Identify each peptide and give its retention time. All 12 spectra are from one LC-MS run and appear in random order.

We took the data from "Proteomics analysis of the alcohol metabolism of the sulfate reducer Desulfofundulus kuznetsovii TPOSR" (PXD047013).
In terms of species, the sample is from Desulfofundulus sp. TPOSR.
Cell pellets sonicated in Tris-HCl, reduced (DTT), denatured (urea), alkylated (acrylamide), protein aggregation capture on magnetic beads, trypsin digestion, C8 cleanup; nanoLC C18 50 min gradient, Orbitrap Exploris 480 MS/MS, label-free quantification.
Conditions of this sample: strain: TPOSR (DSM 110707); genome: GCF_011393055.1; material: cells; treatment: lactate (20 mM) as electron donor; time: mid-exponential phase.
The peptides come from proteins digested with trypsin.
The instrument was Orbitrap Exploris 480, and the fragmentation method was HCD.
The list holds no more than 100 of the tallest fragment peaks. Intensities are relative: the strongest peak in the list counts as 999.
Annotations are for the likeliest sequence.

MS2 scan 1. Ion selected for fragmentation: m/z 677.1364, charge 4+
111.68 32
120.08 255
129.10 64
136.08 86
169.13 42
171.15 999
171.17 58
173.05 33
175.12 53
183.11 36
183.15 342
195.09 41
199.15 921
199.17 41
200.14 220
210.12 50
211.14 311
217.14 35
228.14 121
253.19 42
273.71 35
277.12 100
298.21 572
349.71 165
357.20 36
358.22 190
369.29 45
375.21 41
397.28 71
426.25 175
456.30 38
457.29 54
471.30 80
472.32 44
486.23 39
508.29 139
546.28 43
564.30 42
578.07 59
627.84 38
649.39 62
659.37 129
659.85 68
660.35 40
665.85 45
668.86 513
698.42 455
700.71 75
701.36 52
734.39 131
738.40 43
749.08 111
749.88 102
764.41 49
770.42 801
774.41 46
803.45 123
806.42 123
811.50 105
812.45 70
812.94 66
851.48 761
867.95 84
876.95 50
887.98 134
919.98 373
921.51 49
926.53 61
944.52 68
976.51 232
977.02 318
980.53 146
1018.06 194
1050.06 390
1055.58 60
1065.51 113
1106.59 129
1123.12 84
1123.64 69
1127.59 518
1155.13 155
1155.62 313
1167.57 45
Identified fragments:
y1 175.12
y4 472.32
y6 698.42
y6 2+ 349.71
y7 811.50
y8 926.53
y9 1055.58
y11 2+ 665.85
y12 2+ 734.39
y16 2+ 919.98
y17 2+ 976.51
y18 2+ 1050.06
y19 2+ 1106.59
y20 2+ 1155.13
y20 3+ 770.42
y21 3+ 803.45
b2 199.15
b3 298.21
b4 397.28
y15-NH3 2+ 867.95
y16-CH4SO 2+ 887.98
y17-CH4SO 2+ 944.52
y18-CH4SO 2+ 1018.06
y20-CH4SO 2+ 1123.12
a2 171.15
a4 369.29
internal-PL-CO 183.15
internal-PL 211.14
internal-PLFL 471.30
immonium F 120.08
y17 2+ M+1 977.02
y20 2+ M+1 1155.62
Candidates:
1. VVVVPLFLSQGVHM[+15.9949]KEDIPEILAR (0.99)
tR = 40.2 min

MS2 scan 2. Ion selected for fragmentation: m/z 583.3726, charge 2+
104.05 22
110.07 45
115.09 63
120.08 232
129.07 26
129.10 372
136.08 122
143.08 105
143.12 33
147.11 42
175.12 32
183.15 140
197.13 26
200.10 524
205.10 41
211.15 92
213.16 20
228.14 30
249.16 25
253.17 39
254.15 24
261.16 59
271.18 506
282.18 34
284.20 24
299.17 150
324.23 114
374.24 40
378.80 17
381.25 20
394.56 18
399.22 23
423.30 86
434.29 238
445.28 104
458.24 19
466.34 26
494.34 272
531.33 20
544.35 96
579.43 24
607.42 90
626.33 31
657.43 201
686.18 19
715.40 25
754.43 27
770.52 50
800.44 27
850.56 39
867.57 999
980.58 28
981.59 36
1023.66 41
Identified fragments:
y1 147.11
y2 261.16
y3 374.24
y4 445.28
y5 544.35
y6 657.43
y7 770.52
y8 867.57
y8 2+ 434.29
y10 1023.66
b2 143.08
b3 200.10
b4 299.17
y1-H2O 129.10
a2 115.09
a4 271.18
internal-AG 129.07
internal-PI-CO 183.15
internal-VP 197.13
internal-PI 211.15
internal-IV 213.16
internal-IN 228.14
internal-GVP 254.15
internal-IVA 284.20
internal-PII 324.23
internal-VPII 423.30
internal-PIIVA 494.34
internal-PIIVAI 607.42
Candidates:
1. AAGVPIIVAINK (0.99)
tR = 30.5 min

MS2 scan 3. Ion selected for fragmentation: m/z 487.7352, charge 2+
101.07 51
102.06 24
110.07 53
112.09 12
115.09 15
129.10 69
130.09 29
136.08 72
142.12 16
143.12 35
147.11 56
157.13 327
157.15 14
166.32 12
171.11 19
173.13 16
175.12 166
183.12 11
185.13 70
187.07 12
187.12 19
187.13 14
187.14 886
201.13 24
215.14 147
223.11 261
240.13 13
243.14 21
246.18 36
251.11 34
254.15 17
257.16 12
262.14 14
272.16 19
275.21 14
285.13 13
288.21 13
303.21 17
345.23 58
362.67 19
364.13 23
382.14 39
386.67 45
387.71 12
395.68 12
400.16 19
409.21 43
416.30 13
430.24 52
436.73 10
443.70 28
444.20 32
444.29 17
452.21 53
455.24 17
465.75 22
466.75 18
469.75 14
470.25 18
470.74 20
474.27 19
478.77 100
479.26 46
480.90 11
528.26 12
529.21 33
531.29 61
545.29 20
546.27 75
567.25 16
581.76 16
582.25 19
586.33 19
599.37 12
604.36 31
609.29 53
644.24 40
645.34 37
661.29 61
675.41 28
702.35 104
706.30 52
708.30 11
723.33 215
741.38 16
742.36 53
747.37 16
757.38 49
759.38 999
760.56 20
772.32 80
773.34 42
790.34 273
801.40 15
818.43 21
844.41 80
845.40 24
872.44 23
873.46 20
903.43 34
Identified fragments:
y1 147.11
y2 262.14
y3 409.21
y4 546.27
y5 661.29
y6 790.34
y6 2+ 395.68
y7 903.43
y7 2+ 452.21
b2 185.13
y1-H2O 129.10
y1-NH3 130.09
y4-H2O 528.26
y6-H2O 772.32
y6-H2O 2+ 386.67
y7-NH3 2+ 443.70
a2 157.13
internal-EDH-H2O 364.13
internal-EDH 382.14
internal-DHF 400.16
immonium E 102.06
immonium H 110.07
y7-NH3 2+ M+1 444.20
Candidates:
1. AIEDHFDK (0.99)
tR = 14.4 min

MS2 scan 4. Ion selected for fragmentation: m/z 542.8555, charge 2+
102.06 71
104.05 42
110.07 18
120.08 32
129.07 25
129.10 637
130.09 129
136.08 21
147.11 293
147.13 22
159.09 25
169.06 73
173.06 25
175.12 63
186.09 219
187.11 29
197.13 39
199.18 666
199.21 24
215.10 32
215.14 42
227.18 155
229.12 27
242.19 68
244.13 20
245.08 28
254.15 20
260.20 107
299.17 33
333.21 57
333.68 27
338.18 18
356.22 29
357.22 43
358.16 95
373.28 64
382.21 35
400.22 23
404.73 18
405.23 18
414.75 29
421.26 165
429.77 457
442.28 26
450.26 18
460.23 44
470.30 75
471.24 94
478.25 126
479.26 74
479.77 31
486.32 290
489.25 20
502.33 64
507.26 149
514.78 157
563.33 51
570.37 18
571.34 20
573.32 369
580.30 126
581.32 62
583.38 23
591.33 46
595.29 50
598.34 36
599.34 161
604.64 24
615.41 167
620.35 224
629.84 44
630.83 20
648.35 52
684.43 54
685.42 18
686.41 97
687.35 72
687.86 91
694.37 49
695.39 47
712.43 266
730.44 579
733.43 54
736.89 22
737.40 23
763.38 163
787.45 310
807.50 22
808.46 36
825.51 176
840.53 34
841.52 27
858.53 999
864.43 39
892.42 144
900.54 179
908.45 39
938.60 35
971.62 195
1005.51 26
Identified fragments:
y1 147.11
y2 260.20
y3 373.28
y4 502.33
y5 615.41
y6 730.44
y7 858.53
y7 2+ 429.77
y8 971.62
y8 2+ 486.32
b2 227.18
b4 470.30
b5 583.38
b6 712.43
b7 825.51
b8 938.60
y1-H2O 129.10
y1-NH3 130.09
y2-H2O 242.19
y7-H2O 840.53
y7-NH3 2+ 421.26
b7-H2O 807.50
a2 199.18
a6 684.43
internal-DL 229.12
internal-KD 244.13
internal-LEL 356.22
internal-LKD 357.22
internal-DLE 358.16
immonium E 102.06
Candidates:
1. LLKDLELLK (0.99)
tR = 29.0 min

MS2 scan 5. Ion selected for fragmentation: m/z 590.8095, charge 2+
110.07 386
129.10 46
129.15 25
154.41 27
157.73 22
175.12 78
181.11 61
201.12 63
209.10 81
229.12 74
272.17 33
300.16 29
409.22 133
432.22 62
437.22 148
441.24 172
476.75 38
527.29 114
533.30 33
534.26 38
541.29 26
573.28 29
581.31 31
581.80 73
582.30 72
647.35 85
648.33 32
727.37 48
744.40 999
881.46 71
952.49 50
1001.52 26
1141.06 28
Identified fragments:
y1 175.12
y7 744.40
y8 881.46
y8 2+ 441.24
y9 952.49
y9 2+ 476.75
y10 2+ 533.30
b2 229.12
b3 300.16
b4 437.22
b5 534.26
b6 647.35
y7-NH3 727.37
y8-H2O 2+ 432.22
a2 201.12
a4 409.22
precursor-H2O 2+ 581.80
precursor-NH3 2+ 582.30
internal-AH-CO 181.11
internal-AH 209.10
immonium H 110.07
Candidates:
1. DIAHPINSSAR (0.99)
tR = 12.9 min

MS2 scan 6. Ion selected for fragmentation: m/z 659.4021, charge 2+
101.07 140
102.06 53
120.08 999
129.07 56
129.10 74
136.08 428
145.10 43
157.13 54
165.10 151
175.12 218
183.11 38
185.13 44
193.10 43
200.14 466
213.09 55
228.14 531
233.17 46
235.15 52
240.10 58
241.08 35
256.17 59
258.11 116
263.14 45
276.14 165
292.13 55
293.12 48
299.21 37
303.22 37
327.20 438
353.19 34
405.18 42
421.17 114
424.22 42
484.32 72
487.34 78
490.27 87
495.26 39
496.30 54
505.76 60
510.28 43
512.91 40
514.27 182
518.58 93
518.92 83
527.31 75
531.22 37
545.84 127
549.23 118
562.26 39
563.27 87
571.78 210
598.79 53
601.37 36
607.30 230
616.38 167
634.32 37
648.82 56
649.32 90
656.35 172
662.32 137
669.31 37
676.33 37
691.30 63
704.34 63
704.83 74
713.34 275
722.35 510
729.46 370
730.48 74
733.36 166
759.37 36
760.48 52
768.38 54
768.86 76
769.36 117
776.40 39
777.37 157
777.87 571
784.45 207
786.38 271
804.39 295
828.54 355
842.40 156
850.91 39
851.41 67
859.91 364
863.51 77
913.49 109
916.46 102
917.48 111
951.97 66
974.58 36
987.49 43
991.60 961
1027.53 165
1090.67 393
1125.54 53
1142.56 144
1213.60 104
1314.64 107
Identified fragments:
y2 303.22
y4 487.34
y5 616.38
y6 729.46
y7 828.54
y8 991.60
y8 2+ 496.30
y9 1090.67
y9 2+ 545.84
b2 228.14
b3 327.20
b4 490.27
y1-H2O 129.10
y8-NH3 974.58
a2 200.14
a3 299.21
immonium E 102.06
immonium Y 136.08
Candidates:
1. NLVYVLEAIRK (0.99)
tR = 35.0 min

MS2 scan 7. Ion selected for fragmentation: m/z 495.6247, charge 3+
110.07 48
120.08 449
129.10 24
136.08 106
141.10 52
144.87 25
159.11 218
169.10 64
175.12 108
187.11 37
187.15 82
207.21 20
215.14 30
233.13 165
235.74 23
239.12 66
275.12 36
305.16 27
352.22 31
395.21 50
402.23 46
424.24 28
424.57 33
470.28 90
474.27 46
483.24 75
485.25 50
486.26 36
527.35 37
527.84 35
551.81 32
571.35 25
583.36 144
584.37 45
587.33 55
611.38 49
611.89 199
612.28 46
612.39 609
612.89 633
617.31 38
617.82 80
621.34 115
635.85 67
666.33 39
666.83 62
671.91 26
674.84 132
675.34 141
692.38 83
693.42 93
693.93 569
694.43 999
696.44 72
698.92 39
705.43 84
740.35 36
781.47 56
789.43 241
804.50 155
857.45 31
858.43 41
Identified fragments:
y1 175.12
y4 474.27
y5 621.34
y6 692.38
y7 789.43
y7 2+ 395.21
b5 470.28
b6 583.36
b7 696.44
y6-NH3 675.34
b2-NH3 169.10
immonium F 120.08
Candidates:
1. KGGNLIIPAFAVER (0.99)
tR = 31.7 min

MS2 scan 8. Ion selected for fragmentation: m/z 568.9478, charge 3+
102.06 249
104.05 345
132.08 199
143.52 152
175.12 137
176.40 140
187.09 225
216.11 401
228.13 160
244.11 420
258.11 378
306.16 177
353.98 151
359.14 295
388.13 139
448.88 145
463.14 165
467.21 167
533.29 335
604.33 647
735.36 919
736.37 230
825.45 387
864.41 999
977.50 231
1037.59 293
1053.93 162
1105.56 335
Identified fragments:
y1 175.12
y2 306.16
y4 533.29
y5 604.33
y7 864.41
y8 977.50
y10 1105.56
b2 244.11
b3 359.14
a2 216.11
internal-NL 228.13
internal-DAA 258.11
immonium E 102.06
immonium M 104.05
Candidates:
1. GWDAAVGAIEMANLMR (0.99)
tR = 48.2 min

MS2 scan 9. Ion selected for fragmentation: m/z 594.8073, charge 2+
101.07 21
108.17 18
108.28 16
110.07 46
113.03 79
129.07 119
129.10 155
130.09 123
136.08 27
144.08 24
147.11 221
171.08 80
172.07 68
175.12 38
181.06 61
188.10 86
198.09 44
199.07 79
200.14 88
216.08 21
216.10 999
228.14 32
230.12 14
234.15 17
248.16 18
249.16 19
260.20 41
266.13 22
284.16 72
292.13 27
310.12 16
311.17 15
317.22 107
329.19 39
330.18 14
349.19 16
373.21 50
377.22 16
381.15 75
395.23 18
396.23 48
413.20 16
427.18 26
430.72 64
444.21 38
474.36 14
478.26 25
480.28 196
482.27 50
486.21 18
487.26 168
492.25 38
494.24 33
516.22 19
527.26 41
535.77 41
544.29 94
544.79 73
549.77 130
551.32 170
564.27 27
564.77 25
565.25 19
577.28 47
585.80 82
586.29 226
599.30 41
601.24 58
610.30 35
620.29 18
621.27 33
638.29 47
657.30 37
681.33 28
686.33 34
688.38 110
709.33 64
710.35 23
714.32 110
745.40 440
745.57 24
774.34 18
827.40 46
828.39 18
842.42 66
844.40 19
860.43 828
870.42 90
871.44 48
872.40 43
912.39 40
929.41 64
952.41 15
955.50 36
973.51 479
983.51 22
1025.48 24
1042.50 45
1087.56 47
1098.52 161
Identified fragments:
y1 147.11
y2 260.20
y3 317.22
y4 480.28
y5 551.32
y6 688.38
y7 745.40
y7 2+ 373.21
y8 860.43
y8 2+ 430.72
y9 973.51
y9 2+ 487.26
y10 1087.56
b2 216.10
b3 329.19
b4 444.21
b6 638.29
b7 709.33
b8 872.40
b9 929.41
b10 1042.50
y1-H2O 129.10
y1-NH3 130.09
y8-H2O 842.42
y9-H2O 955.50
y9-H2O 2+ 478.26
y10-NH3 2+ 535.77
b2-H2O 198.09
b2-NH3 199.07
b3-H2O 311.17
b4-NH3 427.18
b6-H2O 620.29
b6-NH3 621.27
b9-NH3 912.39
a2 188.10
a6 610.30
a7 681.33
precursor-H2O 2+ 585.80
precursor-NH3 2+ 586.29
internal-NI-CO 200.14
internal-NI 228.14
internal-GHA 266.13
internal-AYG 292.13
internal-DGH 310.12
internal-DGHA 381.15
immonium H 110.07
immonium Y 136.08
Candidates:
1. TNIDGHAYGLK (0.99)
tR = 17.3 min

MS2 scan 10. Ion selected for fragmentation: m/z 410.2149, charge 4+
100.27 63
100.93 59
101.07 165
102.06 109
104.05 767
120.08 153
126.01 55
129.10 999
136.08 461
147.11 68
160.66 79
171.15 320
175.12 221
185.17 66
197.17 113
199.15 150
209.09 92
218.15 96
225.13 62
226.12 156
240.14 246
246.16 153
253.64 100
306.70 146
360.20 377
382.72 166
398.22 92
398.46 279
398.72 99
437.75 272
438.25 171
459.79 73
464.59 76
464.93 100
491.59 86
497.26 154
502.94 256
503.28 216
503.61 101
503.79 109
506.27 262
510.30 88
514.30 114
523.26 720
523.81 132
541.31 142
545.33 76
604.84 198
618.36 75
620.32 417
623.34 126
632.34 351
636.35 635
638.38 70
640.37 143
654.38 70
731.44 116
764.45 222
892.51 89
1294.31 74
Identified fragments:
y1 175.12
y2 246.16
y3 360.20
y4 523.26
y5 636.35
y6 764.45
y6 2+ 382.72
y7 892.51
y10 2+ 632.34
y11 3+ 464.59
y12 3+ 502.94
y7-NH3 2+ 438.25
y10-H2O 2+ 623.34
immonium Q 101.07
immonium E 102.06
immonium M 104.05
immonium Y 136.08
Candidates:
1. MDKEELQKLYNAR (0.99)
tR = 23.2 min

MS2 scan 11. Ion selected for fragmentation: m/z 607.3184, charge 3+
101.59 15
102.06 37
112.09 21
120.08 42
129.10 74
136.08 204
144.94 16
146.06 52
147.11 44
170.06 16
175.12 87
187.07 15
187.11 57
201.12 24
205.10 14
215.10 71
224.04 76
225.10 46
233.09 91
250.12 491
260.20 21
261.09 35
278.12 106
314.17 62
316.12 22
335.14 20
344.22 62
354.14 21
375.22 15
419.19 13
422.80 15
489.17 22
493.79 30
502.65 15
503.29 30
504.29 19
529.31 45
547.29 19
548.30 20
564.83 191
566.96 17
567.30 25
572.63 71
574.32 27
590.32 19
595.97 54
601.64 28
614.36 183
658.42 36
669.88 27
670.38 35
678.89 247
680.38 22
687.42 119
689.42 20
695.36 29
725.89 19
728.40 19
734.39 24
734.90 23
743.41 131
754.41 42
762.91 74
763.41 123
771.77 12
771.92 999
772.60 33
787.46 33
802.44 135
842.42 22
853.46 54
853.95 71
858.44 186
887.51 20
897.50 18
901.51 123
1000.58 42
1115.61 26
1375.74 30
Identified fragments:
y1 175.12
y5 687.42
y5 2+ 344.22
y8 2+ 493.79
y9 2+ 529.31
y10 2+ 564.83
y11 2+ 614.36
y12 2+ 678.89
y13 2+ 743.41
y14 2+ 771.92
y15 2+ 853.46
b2 278.12
b3 335.14
y12-H2O 2+ 669.88
y12-NH3 2+ 670.38
y13-NH3 2+ 734.90
y14-H2O 2+ 762.91
y14-NH3 2+ 763.41
b2-NH3 261.09
a2 250.12
precursor-NH3 3+ 601.64
internal-GE 187.07
internal-GEE 316.12
immonium E 102.06
immonium R-NH3 112.09
immonium Y 136.08
Candidates:
1. NYGEEVAAAIDKEVRR (0.99)
tR = 31.0 min

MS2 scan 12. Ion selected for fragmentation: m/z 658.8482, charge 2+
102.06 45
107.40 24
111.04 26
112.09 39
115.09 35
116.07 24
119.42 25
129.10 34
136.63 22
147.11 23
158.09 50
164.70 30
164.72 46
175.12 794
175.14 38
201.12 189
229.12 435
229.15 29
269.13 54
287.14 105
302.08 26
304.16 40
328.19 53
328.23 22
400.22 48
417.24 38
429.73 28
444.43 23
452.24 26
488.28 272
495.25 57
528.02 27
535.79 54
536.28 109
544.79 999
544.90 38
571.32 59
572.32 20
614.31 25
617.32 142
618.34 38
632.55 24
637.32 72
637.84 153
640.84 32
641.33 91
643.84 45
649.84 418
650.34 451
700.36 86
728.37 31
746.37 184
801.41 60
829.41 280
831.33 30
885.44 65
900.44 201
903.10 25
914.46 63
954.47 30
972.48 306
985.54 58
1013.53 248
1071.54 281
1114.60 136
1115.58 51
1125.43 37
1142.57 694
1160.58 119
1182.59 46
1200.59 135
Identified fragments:
y1 175.12
y2 304.16
y3 417.24
y4 488.28
y5 617.32
y6 746.37
y8 2+ 495.25
y9 2+ 544.79
b2 229.12
b3 328.19
b5 571.32
b6 700.36
b7 829.41
b8 900.44
b9 1013.53
b10 1142.57
y1-NH3 158.09
y2-NH3 287.14
y3-NH3 400.22
y6-H2O 728.37
y7-NH3 885.44
y8-NH3 972.48
y9-NH3 1071.54
y9-H2O 2+ 535.79
y9-NH3 2+ 536.28
y10-NH3 1200.59
a2 201.12
a7 801.41
a9 985.54
precursor-H2O 2+ 649.84
precursor-NH3 2+ 650.34
immonium E 102.06
immonium R-NH3 112.09
Candidates:
1. VEVSREEALER (0.99)
tR = 14.4 min